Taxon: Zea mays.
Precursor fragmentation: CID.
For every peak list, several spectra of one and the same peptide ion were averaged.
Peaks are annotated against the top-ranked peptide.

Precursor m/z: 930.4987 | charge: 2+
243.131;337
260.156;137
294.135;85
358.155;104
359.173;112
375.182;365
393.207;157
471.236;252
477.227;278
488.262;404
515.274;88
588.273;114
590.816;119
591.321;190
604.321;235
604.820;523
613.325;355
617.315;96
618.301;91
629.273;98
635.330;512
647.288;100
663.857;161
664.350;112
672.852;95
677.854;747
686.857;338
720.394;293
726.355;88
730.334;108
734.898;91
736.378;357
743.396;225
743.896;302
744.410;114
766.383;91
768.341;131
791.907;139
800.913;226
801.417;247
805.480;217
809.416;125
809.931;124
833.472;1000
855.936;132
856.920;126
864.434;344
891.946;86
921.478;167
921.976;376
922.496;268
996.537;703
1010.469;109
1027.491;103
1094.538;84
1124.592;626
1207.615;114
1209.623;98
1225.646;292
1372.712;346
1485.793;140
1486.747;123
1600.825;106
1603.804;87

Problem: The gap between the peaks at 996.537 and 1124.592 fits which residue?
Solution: The step is 128.055; glutamine (Q) has residue mass 128.059 and matches it.

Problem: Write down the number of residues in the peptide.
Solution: 15 amino acid residues.

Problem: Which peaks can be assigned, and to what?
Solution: 260.156 y2 +QL; 375.182 y3 +D; 488.262 y4 +L; 635.330 y5 +F; 736.378 y6 +T; 864.434 y7 +Q; 1027.491 y8 +Y; 720.394 b6; 833.472 b7 +I; 996.537 b8 +Y; 1124.592 b9 +Q; 1225.646 b10 +T; 613.325 b10++; 1372.712 b11 +F; 686.857 b11++; 1485.793 b12 +L; 743.396 b12++; 1600.825 b13 +D; 800.913 b13++; 243.131 y2-NH3; 358.155 y3-NH3; 471.236 y4-NH3; 617.315 y5-H2O; 618.301 y5-NH3; 1010.469 y8-NH3; 1207.615 b10-H2O; 604.321 b10-H2O++; 604.820 b10-NH3++; 677.854 b11-H2O++; 791.907 b13-H2O++; 855.936 b14-H2O++; 805.480 a7; 921.478 p-H2O++; 921.976 p-NH3++; 477.227 int. TFLD; 743.896 b12++ 13C; 801.417 b13++ 13C

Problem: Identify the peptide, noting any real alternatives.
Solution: LILHENIYQTFLDQL
Confidence in the match: secure